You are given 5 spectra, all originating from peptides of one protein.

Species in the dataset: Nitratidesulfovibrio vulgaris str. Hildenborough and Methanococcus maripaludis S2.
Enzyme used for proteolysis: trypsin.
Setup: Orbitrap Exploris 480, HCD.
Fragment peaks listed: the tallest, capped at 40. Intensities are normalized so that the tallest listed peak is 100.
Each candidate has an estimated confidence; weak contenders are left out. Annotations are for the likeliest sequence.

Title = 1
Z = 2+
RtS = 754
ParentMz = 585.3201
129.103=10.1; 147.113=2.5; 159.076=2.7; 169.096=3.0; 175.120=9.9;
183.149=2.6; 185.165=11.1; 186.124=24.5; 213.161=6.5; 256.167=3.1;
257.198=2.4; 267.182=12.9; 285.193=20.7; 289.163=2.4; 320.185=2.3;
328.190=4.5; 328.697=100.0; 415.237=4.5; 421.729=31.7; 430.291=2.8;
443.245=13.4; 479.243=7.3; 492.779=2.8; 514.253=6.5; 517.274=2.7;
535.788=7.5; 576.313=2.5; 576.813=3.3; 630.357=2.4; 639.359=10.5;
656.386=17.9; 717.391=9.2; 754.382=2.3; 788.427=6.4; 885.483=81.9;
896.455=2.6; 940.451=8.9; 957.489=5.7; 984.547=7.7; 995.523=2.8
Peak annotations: [(175.120, "y1 +R"), (430.291, "y3 +RV"), (656.386, "y5 +PE"), (328.697, "y5^2"), (421.729, "y7^2 +AD"), (479.243, "y8^2 +D"), (535.788, "y9^2 +L"), (213.161, "b2 +VL"), (328.190, "b3 +D"), (514.253, "b5 +AD"), (896.455, "b8 +PER"), (995.523, "b9 +V"), (639.359, "y5-NH3"), (320.185, "y5-NH3^2"), (754.382, "y6-NH3"), (940.451, "y8-NH3"), (185.165, "a2"), (576.313, "parent-H2O^2"), (576.813, "parent-H2O^2 M+1")]
Top hit: VLDADPERVR (confidence 0.99)
Likely co-fragmented peptide: GKVPASIVENR (2+), giving b2 186.124, b3 285.193, y2 289.163, y4 517.274, y5 630.357, y6 717.391, y7 788.427, y8 885.483, y9 984.547

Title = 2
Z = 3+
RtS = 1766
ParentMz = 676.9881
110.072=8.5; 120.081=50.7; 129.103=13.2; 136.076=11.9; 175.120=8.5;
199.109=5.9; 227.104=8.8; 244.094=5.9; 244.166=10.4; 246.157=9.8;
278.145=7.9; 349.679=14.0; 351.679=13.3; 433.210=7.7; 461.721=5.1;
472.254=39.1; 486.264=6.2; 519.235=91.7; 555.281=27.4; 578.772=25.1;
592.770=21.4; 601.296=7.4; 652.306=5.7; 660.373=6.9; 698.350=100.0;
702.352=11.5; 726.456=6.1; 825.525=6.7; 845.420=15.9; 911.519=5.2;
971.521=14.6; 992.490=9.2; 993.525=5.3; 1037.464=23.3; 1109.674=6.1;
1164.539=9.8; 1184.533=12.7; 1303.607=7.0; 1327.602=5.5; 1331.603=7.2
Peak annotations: [(175.120, "y1 +R"), (246.157, "y2 +A"), (472.254, "y4 +PE"), (601.296, "y5 +E"), (698.350, "y6 +P"), (349.679, "y6^2"), (845.420, "y7 +F"), (992.490, "y8 +F"), (1164.539, "y10 +GD"), (1327.602, "y11 +Y"), (555.281, "b4"), (278.145, "b4^2"), (702.352, "b5 +F"), (351.679, "b5^2"), (433.210, "b6^2 +Y"), (461.721, "b7^2 +G"), (1037.464, "b8 +D"), (519.235, "b8^2"), (1184.533, "b9 +F"), (592.770, "b9^2"), (1331.603, "b10 +F"), (1303.607, "a10"), (199.109, "PE-CO internal"), (227.104, "PE internal"), (110.072, "imm. H"), (120.081, "imm. F"), (136.076, "imm. Y")]
Top hit: RFNHFYGDFFPEPEAR (confidence 0.99)

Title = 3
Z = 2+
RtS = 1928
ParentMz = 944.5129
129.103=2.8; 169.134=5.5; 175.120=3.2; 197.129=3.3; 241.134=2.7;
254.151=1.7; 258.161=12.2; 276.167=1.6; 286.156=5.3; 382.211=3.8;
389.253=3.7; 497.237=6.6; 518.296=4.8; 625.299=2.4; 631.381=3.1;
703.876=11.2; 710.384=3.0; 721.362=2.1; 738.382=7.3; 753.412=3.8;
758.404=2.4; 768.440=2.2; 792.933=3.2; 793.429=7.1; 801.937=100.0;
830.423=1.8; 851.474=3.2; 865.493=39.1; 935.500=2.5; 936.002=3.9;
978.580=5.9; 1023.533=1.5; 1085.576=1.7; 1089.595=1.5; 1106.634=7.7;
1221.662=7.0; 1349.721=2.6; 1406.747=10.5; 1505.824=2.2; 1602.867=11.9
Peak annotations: [(175.120, "y1 +R"), (276.167, "y2 +T"), (389.253, "y3 +L"), (518.296, "y4 +E"), (631.381, "y5 +L"), (768.440, "y6 +H"), (865.493, "y7 +P"), (978.580, "y8 +L"), (1106.634, "y9 +Q"), (1221.662, "y10 +D"), (1349.721, "y11 +Q"), (1406.747, "y12 +G"), (703.876, "y12^2"), (1505.824, "y13 +V"), (753.412, "y13^2"), (1602.867, "y14 +P"), (801.937, "y14^2"), (851.474, "y15^2 +V"), (286.156, "b2 +WV"), (1023.533, "b9"), (792.933, "y14-H2O^2"), (793.429, "y14-NH3^2"), (258.161, "a2"), (935.500, "parent-H2O^2"), (936.002, "parent-NH3^2"), (169.134, "VP-CO internal"), (197.129, "VP internal"), (254.151, "PVG internal"), (382.211, "PVGQ internal"), (497.237, "PVGQD internal"), (625.299, "PVGQDQ internal")]
Top hit: WVPVGQDQLPHLELTR (confidence 0.99)

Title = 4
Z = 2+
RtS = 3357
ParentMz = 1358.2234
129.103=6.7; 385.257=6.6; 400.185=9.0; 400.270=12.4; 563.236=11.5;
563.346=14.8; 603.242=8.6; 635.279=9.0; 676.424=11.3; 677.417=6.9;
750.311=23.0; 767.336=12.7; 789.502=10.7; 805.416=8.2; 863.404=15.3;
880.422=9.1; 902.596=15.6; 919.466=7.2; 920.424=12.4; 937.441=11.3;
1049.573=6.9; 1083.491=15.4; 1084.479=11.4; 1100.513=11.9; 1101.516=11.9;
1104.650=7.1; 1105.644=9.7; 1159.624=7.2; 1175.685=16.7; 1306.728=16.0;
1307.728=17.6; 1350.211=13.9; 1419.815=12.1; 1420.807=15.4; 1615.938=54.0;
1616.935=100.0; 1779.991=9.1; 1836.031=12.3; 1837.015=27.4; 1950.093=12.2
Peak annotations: [(400.270, "y3 +RPK"), (676.424, "y5 +IY"), (789.502, "y6 +L"), (902.596, "y7 +I"), (1104.650, "y9 +SD"), (1175.685, "y10 +A"), (1306.728, "y11 +M"), (1419.815, "y12 +L"), (1615.938, "y14 +PV"), (1836.031, "y16 +GY"), (400.185, "b4"), (767.336, "b7 +YGF"), (880.422, "b8 +L"), (937.441, "b9 +G"), (1100.513, "b10 +Y"), (129.103, "y1-H2O"), (603.242, "b6-NH3"), (750.311, "b7-NH3"), (863.404, "b8-NH3"), (920.424, "b9-NH3"), (1083.491, "b10-NH3"), (1101.516, "b10 M+1"), (1105.644, "y9 M+1"), (1307.728, "y11 M+1"), (1420.807, "y12 M+1"), (1616.935, "y14 M+1")]
Top hit: DLGNYGFLGYPVLMASDILIYRPK (confidence 0.99)

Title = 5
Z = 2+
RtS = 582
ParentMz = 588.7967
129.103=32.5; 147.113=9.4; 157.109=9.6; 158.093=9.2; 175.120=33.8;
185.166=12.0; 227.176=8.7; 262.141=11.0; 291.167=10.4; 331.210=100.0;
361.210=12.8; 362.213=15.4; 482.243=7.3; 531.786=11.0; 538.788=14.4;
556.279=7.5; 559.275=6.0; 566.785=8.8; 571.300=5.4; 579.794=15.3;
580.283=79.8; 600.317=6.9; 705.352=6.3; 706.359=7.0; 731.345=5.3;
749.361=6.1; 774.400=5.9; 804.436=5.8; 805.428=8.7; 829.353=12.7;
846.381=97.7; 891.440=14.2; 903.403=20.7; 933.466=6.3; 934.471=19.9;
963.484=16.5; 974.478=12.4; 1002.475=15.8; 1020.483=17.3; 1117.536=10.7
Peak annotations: [(175.120, "y1 +R"), (331.210, "y3 +GV"), (749.361, "y7"), (891.440, "y9 +AA"), (1020.483, "y10 +E"), (600.317, "b6"), (846.381, "b8 +MD"), (903.403, "b9 +G"), (1002.475, "b10 +V"), (157.109, "y1-H2O"), (158.093, "y1-NH3"), (482.243, "b5-NH3"), (829.353, "b8-NH3"), (974.478, "a10"), (579.794, "parent-H2O^2"), (580.283, "parent-NH3^2")]
Top hit: REAAATMDGVR (confidence 0.99)

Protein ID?
Tryptophan--tRNA ligase (trpS, Q72FS1, Nitratidesulfovibrio vulgaris).

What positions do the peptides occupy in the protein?
DLGNYGFLGYPVLMASDILIYRPK (124-147), WVPVGQDQLPHLELTR (148-163), RFNHFYGDFFPEPEAR (168-183), VLDADPERVR (293-302), REAAATMDGVR (314-324).

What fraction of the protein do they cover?
They cover 23% of the protein, 77 of its 329 residues.